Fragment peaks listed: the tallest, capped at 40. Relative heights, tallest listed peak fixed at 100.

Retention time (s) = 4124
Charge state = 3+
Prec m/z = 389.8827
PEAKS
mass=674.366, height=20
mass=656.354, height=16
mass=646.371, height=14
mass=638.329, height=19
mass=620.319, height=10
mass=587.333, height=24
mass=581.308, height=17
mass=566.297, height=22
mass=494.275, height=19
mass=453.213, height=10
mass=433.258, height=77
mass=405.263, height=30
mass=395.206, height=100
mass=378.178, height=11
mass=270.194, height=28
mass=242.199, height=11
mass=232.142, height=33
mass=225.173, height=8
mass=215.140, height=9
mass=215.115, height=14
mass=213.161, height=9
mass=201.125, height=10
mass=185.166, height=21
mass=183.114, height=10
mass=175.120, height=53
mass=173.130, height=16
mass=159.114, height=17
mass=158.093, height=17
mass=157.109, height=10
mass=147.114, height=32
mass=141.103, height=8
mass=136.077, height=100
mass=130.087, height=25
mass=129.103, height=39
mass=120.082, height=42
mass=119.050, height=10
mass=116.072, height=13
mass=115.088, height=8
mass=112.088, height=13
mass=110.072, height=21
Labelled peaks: Imm-R-NH3 = 112.088, Imm-Y = 136.077, y1-H2O = 157.109, y1-NH3 = 158.093, y1 = 175.120, y2-NH3 = 215.115, y2 = 232.142, a2 = 242.199, b2 = 270.194, y3-NH3 = 378.178, y3 = 395.206, a3 = 405.263, b3 = 433.258, y4 = 494.275, y5 = 581.308, b5 = 587.333, y6-H2O = 620.319, y6 = 638.329, a6 = 646.371, b6-H2O = 656.354, b6 = 674.366
Top hit: RLYPGSVYGR
Confidence: 0.99
Mods: none
Molecular formula: C53H82N16O14
Matched intensity: 66%
Bond coverage: 8 of 9
Protein: Structural maintenance of chromosomes protein 1A (SMC1A, Q14683)
Protein positions: 509-518

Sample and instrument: The sample is from Homo sapiens. Experimental condition: material: cell line; strain: IOSE397. The protease here was trypsin. The technique used to fragment the peptides was HCD.